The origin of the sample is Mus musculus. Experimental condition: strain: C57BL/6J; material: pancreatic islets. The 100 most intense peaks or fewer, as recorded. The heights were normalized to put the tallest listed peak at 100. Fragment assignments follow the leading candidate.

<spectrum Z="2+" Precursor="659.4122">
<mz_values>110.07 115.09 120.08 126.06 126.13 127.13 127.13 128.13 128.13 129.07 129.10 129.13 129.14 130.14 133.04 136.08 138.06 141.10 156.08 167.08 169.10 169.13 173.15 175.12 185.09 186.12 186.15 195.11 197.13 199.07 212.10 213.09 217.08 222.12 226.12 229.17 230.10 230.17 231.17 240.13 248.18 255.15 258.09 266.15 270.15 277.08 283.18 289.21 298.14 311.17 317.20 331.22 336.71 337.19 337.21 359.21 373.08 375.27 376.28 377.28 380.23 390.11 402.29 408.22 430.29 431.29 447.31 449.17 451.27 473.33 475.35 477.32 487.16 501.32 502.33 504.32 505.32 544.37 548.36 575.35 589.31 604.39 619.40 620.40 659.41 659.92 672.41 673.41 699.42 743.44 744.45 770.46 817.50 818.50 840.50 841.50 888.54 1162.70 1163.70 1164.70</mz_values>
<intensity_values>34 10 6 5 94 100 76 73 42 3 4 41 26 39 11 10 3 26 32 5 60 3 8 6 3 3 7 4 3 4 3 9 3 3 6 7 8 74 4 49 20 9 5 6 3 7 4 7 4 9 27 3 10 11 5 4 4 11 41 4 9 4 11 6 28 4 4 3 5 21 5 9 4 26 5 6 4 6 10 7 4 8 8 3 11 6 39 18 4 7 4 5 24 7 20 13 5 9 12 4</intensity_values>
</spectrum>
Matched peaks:
376.28,y1
817.50,y5
888.54,y6
317.20,b1
430.29,b2
501.32,b3
289.21,a1
402.29,a2
473.33,a3
659.41,parent^2
230.17,whole tag
126.13,reporter ion
127.13,reporter ion
127.13,reporter ion
128.13,reporter ion
128.13,reporter ion
129.13,reporter ion
129.14,reporter ion
130.14,reporter ion
231.17,whole tag 13C
377.28,y1 13C
431.29,b2 13C
502.33,b3 13C
659.92,parent^2 13C
818.50,y5 13C
Candidate: [TMT6plex]-SLALQ[Deamidated]AQK[TMT6plex]
Match confidence: strong
Chemical formula: C53[13C]8H106N12[15N]2O17
Calculated mass: 1316.8069 Da
Backbone bonds with an ion: 4 of 7
Source protein: Tumor necrosis factor alpha-induced protein 8-like protein 1 (Tnfaip8l1, Q8K288)
Residues the ladder does not order: L4-Q7